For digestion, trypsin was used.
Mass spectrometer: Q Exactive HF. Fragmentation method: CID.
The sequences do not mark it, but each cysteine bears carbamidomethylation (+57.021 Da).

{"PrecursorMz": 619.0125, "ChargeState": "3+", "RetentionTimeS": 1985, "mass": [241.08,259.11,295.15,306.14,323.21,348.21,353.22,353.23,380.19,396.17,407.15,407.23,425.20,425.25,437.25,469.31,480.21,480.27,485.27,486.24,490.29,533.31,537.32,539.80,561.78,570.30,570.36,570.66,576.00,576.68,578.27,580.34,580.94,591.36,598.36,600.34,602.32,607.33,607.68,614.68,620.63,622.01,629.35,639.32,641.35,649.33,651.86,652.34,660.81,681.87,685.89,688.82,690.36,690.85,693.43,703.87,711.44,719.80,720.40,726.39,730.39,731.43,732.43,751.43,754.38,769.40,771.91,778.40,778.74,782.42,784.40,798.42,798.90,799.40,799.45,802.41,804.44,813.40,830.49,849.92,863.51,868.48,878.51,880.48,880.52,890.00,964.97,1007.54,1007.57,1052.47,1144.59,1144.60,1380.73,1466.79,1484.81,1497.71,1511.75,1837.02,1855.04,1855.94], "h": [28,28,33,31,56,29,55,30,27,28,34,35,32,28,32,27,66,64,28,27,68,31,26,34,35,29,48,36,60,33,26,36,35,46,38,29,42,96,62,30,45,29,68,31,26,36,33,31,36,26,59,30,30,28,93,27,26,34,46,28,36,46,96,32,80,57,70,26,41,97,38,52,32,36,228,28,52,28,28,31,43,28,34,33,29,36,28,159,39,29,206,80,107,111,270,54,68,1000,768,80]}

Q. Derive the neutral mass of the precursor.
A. Multiplying (m/z − 1.00728) by 3 gives a neutral mass of 1854.016 Da.

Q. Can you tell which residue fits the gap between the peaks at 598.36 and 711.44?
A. Measured gap 113.08 versus residue mass 113.08: a match to leucine or isoleucine (L/I).

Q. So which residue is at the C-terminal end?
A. The residue is lysine (K).

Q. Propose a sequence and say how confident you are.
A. EKLNLLHEFLQTEIK
Confidence: confident, 99%
Next best: -

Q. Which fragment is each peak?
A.
353.22: b3-18
380.19: internal-LHE
469.31: internal-KLNL
480.27: b8-18^2
485.27: b4
490.29: y4
533.31: y13^3
570.36: a5
576.00: y14^3
580.34: b5-18
598.36: b5
600.34: y5-18
629.35: y10^2
685.89: y11^2
693.43: b6-18
711.44: b6
731.43: y6
798.42: b13^2
799.45: y13^2
830.49: b7-18
863.51: y14^2
878.51: y7
1007.54: y8
1144.60: y9
1466.79: b12
1484.81: y12
1855.04: p